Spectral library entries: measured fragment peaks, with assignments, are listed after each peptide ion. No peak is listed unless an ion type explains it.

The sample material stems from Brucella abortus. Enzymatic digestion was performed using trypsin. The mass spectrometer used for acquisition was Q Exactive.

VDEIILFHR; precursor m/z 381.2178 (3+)
120.081 13 Imm-F
158.094 3 y1-NH3
175.119 40 y1
187.108 13 a2
217.083 34 int(DE-CO)
225.124 2 int(EI-H2O)
227.176 7 int(II)
243.134 8 int(EI)
245.077 72 int(DE)
285.135 7 int(FH)
286.669 3 y4++
295.153 7 y2-NH3
312.181 22 y2
340.149 2 int(DEI-H2O)
343.210 6 y5++
344.143 11 b3
358.162 26 int(DEI)
442.223 7 y3-NH3
459.247 63 y3
471.247 3 int(DEII)
555.305 3 y4-NH3
572.331 100 y4
668.387 3 y5-NH3
685.416 87 y5
798.501 22 y6
Reliability: 0.99

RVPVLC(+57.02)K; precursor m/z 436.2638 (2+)
129.103 40 y1-H2O
130.087 32 y1-NH3
133.044 34 Imm-C(cam)
147.113 41 y1
239.152 5 b2-NH3
256.177 17 b2
289.134 16 y2-H2O
290.118 12 y2-NH3
307.144 53 y2
420.229 9 y3
424.304 30 a4
452.300 68 b4
537.388 71 a5
548.355 3 b5-NH3
565.380 100 b5
616.353 9 y5
697.420 24 a6
725.413 24 b6
Reliability: 0.98

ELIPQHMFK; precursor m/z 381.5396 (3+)
120.081 65 Imm-F
129.103 57 y1-H2O
130.087 58 y1-NH3
147.113 48 y1
198.125 11 int(PQ-CO)
215.139 40 a2
226.119 36 int(PQ)
269.107 13 int(HM)
294.180 28 y2
363.178 30 int(PQH)
394.200 100 y6++
494.220 13 int(PQHM)
562.278 52 y4
673.311 16 y5-NH3
690.343 22 y5
787.394 14 y6
Reliability: 0.99

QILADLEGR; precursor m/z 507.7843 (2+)
157.134 19 int(LA-CO)
158.092 3 y1-NH3
175.119 17 y1
185.129 8 int(LA)
214.156 42 a2
215.115 3 y2-NH3
224.140 21 b2-H2O
225.123 3 b2-NH3
232.141 30 y2
242.151 8 b2
300.156 10 int(LAD)
337.224 8 b3-H2O
338.207 11 b3-NH3
361.183 10 y3
474.269 52 y4
498.779 22 precursor-H2O++
523.289 6 b5-H2O
572.268 2 y5-NH3
589.295 56 y5
660.333 71 y6
756.386 2 y7-NH3
773.417 100 y7
886.500 8 y8
Reliability: 0.99